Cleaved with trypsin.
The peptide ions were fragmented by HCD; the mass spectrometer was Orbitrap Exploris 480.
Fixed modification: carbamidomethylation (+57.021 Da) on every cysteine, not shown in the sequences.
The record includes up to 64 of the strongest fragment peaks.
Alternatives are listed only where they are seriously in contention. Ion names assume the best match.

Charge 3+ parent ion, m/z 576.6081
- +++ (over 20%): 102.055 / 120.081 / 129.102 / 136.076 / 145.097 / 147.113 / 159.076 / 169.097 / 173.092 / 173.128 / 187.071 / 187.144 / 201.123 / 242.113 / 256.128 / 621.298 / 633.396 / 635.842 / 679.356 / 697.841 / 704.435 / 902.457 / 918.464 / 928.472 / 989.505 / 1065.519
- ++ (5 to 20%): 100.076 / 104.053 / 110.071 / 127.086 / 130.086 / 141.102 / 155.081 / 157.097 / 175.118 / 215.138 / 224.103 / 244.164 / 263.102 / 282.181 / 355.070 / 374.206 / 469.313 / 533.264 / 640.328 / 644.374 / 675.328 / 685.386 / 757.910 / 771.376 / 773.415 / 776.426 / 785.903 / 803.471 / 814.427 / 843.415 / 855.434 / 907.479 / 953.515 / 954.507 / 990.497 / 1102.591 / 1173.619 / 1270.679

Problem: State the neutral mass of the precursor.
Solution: The expression (m/z − 1.00728) × 3 evaluates to 1726.802 Da.

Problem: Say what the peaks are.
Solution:
- 102.055: imm E
- 120.081: imm F
- 129.102: y1-H2O
- 130.086: y1-NH3
- 136.076: imm Y
- 147.113: y1
- 157.097: y3-H2O++
- 159.076: a2
- 187.071: b2
- 224.103: GSP-H2O internal
- 242.113: GSP internal
- 244.164: y2
- 533.264: y10++
- 640.328: y12++
- 644.374: y7
- 697.841: y13++
- 771.376: y14++
- 773.415: y8
- 902.457: y9
- 1065.519: y10

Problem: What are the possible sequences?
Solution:
1. DAFDTLYEEGKAGSPK	99%

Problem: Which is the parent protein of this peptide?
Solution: Chitooligosaccharide deacetylase (RL3587, Q1MDA1, Rhizobium johnstonii), residues 238 to 253 (other genes whose proteins hold it: 7).

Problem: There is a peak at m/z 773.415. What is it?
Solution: Ion: y8. m/z: 773.415. Corresponds to the last 8 residues (EGKAGSPK), charge 1+.

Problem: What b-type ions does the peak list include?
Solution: b2.